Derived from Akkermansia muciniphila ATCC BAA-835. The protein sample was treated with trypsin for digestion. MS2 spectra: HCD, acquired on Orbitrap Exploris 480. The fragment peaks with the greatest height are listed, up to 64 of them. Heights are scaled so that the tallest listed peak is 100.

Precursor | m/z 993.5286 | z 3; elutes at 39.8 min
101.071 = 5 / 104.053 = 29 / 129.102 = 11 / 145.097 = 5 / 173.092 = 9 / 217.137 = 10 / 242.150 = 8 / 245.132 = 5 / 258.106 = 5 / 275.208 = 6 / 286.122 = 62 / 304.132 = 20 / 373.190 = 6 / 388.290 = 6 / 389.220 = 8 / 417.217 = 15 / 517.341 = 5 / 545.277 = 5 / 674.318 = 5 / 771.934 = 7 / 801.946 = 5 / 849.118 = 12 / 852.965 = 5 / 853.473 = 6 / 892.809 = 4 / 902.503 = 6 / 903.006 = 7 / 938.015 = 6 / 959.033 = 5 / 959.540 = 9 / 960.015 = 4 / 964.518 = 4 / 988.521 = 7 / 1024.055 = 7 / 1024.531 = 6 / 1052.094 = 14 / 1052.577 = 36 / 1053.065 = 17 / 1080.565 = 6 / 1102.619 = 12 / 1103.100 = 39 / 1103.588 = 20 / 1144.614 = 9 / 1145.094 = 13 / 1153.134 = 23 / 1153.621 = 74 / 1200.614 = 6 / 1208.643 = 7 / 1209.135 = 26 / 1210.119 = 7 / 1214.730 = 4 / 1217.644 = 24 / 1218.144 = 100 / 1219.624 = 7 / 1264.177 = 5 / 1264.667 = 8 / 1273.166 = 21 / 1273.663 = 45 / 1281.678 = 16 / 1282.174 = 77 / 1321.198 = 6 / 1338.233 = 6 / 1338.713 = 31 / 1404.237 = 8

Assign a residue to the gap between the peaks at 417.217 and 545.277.
The match is glutamine (Q): gap 128.060, residue mass 128.059.

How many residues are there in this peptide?
26 residues in total.

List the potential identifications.
ATMLQETTGELVFEVDRDANKIEIKK [strong]

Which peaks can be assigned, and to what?
| m/z | ion |
|---|---|
| 275.208 | y_2 |
| 388.290 | y_3 |
| 517.341 | y_4 |
| 1214.730 | y_10 |
| 852.965 | y_14++ |
| 902.503 | y_15++ |
| 959.033 | y_16++ |
| 1052.094 | y_18++ |
| 1102.619 | y_19++ |
| 1153.134 | y_20++ |
| 1217.644 | y_21++ |
| 1281.678 | y_22++ |
| 1338.233 | y_23++ |
| 173.092 | b_2 |
| 304.132 | b_3 |
| 417.217 | b_4 |
| 545.277 | b_5 |
| 674.318 | b_6 |
| 129.102 | y_1-H2O |
| 1144.614 | y_20-NH3++ |
| 1208.643 | y_21-H2O++ |
| 1209.135 | y_21-NH3++ |
| 1273.166 | y_22-NH3++ |
| 286.122 | b_3-H2O |
| 145.097 | a_2 |
| 389.220 | a_4 |
| 373.190 | int(MLQ) |
| 101.071 | Q immonium |
| 104.053 | M immonium |
| 853.473 | y_14++ isotope |
| 903.006 | y_15++ isotope |
| 959.540 | y_16++ isotope |
| 1273.663 | y_22-NH3++ isotope |